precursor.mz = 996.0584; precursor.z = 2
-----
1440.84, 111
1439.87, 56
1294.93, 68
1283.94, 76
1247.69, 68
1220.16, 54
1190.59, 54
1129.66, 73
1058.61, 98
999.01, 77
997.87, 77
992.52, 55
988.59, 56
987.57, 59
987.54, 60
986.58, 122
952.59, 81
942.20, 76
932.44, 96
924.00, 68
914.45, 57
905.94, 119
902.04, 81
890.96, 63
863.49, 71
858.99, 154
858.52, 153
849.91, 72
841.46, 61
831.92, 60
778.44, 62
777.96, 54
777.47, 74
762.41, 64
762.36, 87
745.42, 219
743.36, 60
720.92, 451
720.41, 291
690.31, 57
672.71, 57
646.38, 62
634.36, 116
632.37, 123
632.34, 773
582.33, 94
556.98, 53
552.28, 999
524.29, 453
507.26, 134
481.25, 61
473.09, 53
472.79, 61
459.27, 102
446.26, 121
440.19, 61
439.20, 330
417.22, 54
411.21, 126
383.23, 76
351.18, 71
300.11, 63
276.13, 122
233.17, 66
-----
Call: GAFYLPITAAQILPALM(+15.99)GK - confident, 99%
Modifications: oxidation on M17; Error: +3.1 ppm; Share of listed intensity explained: 54%; Bond coverage: 9 of 18; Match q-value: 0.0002; Measured neutral mass: 1990.102 Da; Residues whose order the peaks leave open: G1-F3, P6-I7, T8-A10, P14-L16, M17-K19
Fragment matches:
* 276.13 = b3
* 351.18 = y3
* 383.23 = internal-PITA
* 411.21 = a4
* 439.20 = b4
* 524.29 = a5
* 552.28 = b5
* 632.34 = y6
* 720.41 = y14++
* 720.92 = y14++ isotope
* 745.42 = y7
* 762.41 = b7
* 858.52 = y8
* 986.58 = y9
* 987.54 = parent-NH3++

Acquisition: Source organism: Bos taurus. The sample: material: feces; setting: rewilded free-ranging herd, forest and coastal foraging; extract: microbial cell protein, in-gel tryptic digest. The proteins were cleaved with trypsin. Instrument = timsTOF Pro.